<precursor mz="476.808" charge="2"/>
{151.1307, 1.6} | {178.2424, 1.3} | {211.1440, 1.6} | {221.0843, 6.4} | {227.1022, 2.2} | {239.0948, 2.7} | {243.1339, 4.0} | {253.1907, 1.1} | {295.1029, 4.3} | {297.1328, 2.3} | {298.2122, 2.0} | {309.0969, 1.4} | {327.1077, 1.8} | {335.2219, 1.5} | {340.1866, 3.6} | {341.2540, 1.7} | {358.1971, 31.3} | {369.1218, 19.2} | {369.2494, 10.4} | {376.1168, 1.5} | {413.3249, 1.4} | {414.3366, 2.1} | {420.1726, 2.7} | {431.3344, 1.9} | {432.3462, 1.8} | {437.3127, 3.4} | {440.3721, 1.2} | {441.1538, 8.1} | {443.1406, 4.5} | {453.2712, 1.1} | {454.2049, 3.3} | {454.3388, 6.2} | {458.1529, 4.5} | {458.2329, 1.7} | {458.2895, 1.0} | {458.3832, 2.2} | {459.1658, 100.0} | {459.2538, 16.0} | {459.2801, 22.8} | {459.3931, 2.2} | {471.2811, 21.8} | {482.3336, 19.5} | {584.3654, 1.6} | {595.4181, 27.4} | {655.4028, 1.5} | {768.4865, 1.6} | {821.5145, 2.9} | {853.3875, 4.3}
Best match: ALLALLPEL (99%)
Calculated monoisotopic mass: 951.6005 Da; Intensity explained: 37%; Bond coverage: 6 of 8; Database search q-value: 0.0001; Source protein: Ribosome-binding protein 1 (RRBP1, Q9P2E9); Residues: 1066-1074; Species: Homo sapiens; Order taken from the database: A1-L2, P7-E8
Peak assignments: 358.1971 y(3)+, 471.2811 y(4)+, 584.3654 y(5)+, 655.4028 y(6)+, 768.4865 y(7)+, 298.2122 b(3)+, 369.2494 b(4)+, 482.3336 b(5)+, 595.4181 b(6)+, 821.5145 b(8)+, 243.1339 y(2)-H2O+, 340.1866 y(3)-H2O+, 453.2712 y(4)-H2O+, 341.2540 a(4)+, 454.3388 a(5)+

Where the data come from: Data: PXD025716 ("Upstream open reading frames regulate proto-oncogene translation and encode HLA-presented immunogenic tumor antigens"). Organism: Homo sapiens. Recorded for this sample: material: CD34-enriched hematopoietic progenitor cells from mobilized blood; clinical group: benign (no hematological malignancy); extract: HLA class I peptides (W6/32 immunoaffinity); method: nano-LC-MS/MS, Orbitrap Fusion Lumos, CID, positive. Digestion enzyme: none used. Ion dissociation was performed by CID.